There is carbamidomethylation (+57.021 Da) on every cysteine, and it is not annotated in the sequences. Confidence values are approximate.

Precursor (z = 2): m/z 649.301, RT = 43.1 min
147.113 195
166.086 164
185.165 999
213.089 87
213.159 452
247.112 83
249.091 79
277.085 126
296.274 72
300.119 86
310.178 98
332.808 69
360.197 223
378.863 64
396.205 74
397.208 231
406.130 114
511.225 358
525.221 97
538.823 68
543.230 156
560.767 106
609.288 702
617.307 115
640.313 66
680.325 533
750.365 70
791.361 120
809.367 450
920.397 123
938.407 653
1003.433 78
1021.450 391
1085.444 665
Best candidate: LVM(+15.99)EEAPDSYK [0.99]
Mods: oxidation on M3; Chemical formula: C56H88N12O21S; Calculated mass: 1296.5908 Da; Intensity explained: 88%; Cleavages seen: 8 of 10; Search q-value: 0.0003
Annotated peaks:
147.113 195 y1
166.086 164 none
185.165 999 a2
213.089 87 int PD
213.159 452 b2
247.112 83 int VM(+15.99)
249.091 79 int M(+15.99)E-28
277.085 126 int M(+15.99)E
296.274 72 none
300.119 86 int PDS
310.178 98 y2
332.808 69 none
360.197 223 b3
378.863 64 none
396.205 74 none
397.208 231 y3
406.130 114 int M(+15.99)EE
511.225 358 y9-64^2+
525.221 97 none
538.823 68 none
543.230 156 y9^2+
560.767 106 none
609.288 702 y5
617.307 115 precursor-64^2+
640.313 66 none
680.325 533 y6
750.365 70 none
791.361 120 y7-18
809.367 450 y7
920.397 123 y8-18
938.407 653 y8
1003.433 78 none
1021.450 391 y9-64
1085.444 665 y9

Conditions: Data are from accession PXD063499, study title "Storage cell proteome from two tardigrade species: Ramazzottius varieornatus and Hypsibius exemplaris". Organisms in this study: Ramazzottius varieornatus and Hypsibius exemplaris. enzyme=trypsin. Instrument used: Orbitrap Exploris 480. Fragmentation used: HCD.